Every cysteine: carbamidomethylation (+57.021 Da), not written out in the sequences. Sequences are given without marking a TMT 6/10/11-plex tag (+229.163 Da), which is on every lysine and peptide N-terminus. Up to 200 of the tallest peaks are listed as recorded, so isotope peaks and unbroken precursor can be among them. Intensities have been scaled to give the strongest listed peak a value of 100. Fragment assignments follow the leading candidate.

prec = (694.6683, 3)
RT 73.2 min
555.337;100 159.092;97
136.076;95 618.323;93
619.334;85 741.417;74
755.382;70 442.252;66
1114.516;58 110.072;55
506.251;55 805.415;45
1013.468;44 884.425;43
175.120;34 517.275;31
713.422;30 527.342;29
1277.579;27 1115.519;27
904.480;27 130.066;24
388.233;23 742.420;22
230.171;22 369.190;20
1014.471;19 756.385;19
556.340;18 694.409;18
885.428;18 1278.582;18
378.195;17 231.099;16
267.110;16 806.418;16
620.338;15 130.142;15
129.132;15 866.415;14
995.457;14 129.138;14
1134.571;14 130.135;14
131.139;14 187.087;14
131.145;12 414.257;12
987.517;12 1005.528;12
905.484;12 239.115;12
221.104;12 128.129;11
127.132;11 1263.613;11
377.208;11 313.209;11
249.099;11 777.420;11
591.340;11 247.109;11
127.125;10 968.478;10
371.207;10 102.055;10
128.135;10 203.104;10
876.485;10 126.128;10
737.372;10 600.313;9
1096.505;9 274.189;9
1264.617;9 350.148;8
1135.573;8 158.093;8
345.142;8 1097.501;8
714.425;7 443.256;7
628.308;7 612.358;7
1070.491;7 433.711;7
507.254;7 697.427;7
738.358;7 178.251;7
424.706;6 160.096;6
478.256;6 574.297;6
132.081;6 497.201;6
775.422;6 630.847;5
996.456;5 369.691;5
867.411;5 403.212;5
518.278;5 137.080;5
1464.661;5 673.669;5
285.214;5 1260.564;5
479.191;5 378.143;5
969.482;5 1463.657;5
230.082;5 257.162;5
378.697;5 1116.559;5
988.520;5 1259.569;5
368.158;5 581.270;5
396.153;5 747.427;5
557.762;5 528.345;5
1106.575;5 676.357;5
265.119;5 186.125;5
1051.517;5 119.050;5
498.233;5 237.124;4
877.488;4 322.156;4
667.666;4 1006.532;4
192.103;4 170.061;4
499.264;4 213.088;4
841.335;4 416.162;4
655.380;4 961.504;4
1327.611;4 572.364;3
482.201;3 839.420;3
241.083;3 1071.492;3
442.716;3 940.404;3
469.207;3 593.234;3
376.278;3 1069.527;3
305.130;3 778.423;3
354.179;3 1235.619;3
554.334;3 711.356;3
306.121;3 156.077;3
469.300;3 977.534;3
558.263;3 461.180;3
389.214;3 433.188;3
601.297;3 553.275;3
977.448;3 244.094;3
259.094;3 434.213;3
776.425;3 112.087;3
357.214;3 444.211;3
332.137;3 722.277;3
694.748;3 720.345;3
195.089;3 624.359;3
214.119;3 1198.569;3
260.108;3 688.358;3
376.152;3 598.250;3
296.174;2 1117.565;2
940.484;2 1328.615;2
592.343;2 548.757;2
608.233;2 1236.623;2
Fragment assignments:
y1: 175.120
y2: 274.189
y3: 388.233
y4: 517.275
y5: 618.323
y6: 755.382
y6²⁺: 378.195
y7: 884.425
y7²⁺: 442.716
y8: 1013.468
y9: 1114.516
y9²⁺: 557.762
y10: 1277.579
y11: 1463.657
b1: 377.208
b2: 506.251
b4: 805.415
b5: 968.478
b6: 1069.527
b7: 1198.569
b8: 1327.611
b9: 1464.661
y1-NH3: 158.093
y2-NH3: 257.162
y3-NH3: 371.207
y4-H2O: 499.264
y5-H2O: 600.313
y5-NH3: 601.297
y6-H2O: 737.372
y6-NH3: 738.358
y6-H2O²⁺: 369.190
y7-H2O: 866.415
y7-H2O²⁺: 433.711
y8-H2O: 995.457
y8-H2O²⁺: 498.233
y9-H2O: 1096.505
y9-H2O²⁺: 548.757
y10-H2O: 1259.569
y10-NH3: 1260.564
b2-CH4SO: 442.252
b3-CH4SO: 555.337
b4-CH4SO: 741.417
b5-CH4SO: 904.480
b6-CH4SO: 1005.528
b6-H2O: 1051.517
b7-CH4SO: 1134.571
b8-CH4SO: 1263.613
a2: 478.256
a3: 591.340
a4: 777.420
a5: 940.484
int(NV-CO): 186.125
int(TE-CO): 203.104
int(TE-H2O): 213.088
int(NV): 214.119
int(HT-H2O): 221.104
int(TE): 231.099
int(YT-CO): 237.124
int(HT): 239.115
int(EE-H2O): 241.083
int(EN): 244.094
int(YT-H2O): 247.109
int(EH-H2O): 249.099
int(EE): 259.094
int(YT): 265.119
int(EH): 267.110
int(TEN): 345.142
int(EHT-H2O): 350.148
int(EHT): 368.158
int(EEH-H2O): 378.143
int(EEH): 396.153
int(TENV): 444.211
int(HTEN): 482.201
int(TEEH): 497.201
immonium E: 102.055
immonium H: 110.072
immonium R-NH3: 112.087
immonium Y: 136.076
immonium W: 159.092
whole tag: 230.171
tag reporter: 126.128
tag reporter: 127.125
tag reporter: 127.132
tag reporter: 128.129
tag reporter: 128.135
tag reporter: 129.132
tag reporter: 129.138
tag reporter: 130.135
tag reporter: 130.142
tag reporter: 131.139
tag reporter: 131.145
immonium Y 13C: 137.080
immonium W 13C: 160.096
y6-H2O²⁺ 13C: 369.691
y6²⁺ 13C: 378.697
y7-H2O²⁺ 13C: 434.213
b2-CH4SO 13C: 443.256
b2 13C: 507.254
y4 13C: 518.278
b3-CH4SO 13C: 556.340
y9²⁺ 13C: 558.263
a3 13C: 592.343
b4-CH4SO 13C: 742.420
y6 13C: 756.385
a4 13C: 778.423
b4 13C: 806.418
y7-H2O 13C: 867.411
y7 13C: 885.428
b5-CH4SO 13C: 905.484
b5 13C: 969.482
y8-H2O 13C: 996.456
b6-CH4SO 13C: 1006.532
y8 13C: 1014.471
y9-H2O 13C: 1097.501
y9 13C: 1115.519
b7-CH4SO 13C: 1135.573
b8-CH4SO 13C: 1264.617
y10 13C: 1278.582
b8 13C: 1328.615
Best candidate: M(ox)ELWYTEEHTENVR (confidence 0.99)
Molecular formula: C88[13C]4H137N22[15N]O30S
Bond coverage: 13 of 13
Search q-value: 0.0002
Protein match: Polyamine aminopropyltransferase (speE, B8FZG7)
Residues: 1-14
Order not fixed by the main ion series: none

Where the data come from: The sample was prepared from Desulfitobacterium hafniense DCB-2. Recorded for this sample: strain: DCB-2; material: cells; extract: OFF-Gel peptide fraction; fraction: 02. Digest: trypsin. Peptides were fragmented with HCD and the spectra were recorded on Orbitrap Fusion Lumos.